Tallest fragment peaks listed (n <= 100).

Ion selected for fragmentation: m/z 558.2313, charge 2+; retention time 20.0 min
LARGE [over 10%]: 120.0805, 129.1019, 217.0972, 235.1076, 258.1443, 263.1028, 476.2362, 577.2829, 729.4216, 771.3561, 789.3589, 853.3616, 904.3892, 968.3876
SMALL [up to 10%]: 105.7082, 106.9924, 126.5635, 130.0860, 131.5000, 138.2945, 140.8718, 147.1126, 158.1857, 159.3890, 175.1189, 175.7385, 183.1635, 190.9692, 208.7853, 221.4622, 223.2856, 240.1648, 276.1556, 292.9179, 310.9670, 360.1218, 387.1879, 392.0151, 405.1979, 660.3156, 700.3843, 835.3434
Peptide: FDEM[Oxidation]TAEEK (prob. 99%)
Elemental formula: C46H70N10O20S; Precursor mass error: -0.7 ppm; Bonds covered: 7 of 8; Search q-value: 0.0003; Protein's organism: Flavobacterium johnsoniae; Order not fixed by the main ion series: E3-M4
Labelled peaks: immonium F (120.08) | y1-H2O (129.10) | y1-NH3 (130.09) | y1 (147.11) | a2 (235.11) | y2-H2O (258.14) | b2 (263.10) | y2 (276.16) | y3-H2O (387.19) | y3 (405.20) | y4 (476.24) | y5 (577.28) | y6-CH4SO (660.32) | y7-CH4SO (789.36) | y7-H2O (835.34) | y7 (853.36) | y8-CH4SO (904.39) | y8 (968.39)

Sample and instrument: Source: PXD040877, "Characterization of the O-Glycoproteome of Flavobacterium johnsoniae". Sample organism: Flavobacterium johnsoniae UW101. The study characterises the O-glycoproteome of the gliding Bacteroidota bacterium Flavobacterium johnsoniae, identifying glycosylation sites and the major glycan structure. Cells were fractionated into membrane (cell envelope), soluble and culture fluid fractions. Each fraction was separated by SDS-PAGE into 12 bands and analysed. The sample: strain: UW101; extract: SDS-PAGE gel bands, trypsin digest. Proteins were cut into peptides with trypsin. Acquired on Orbitrap Fusion Lumos.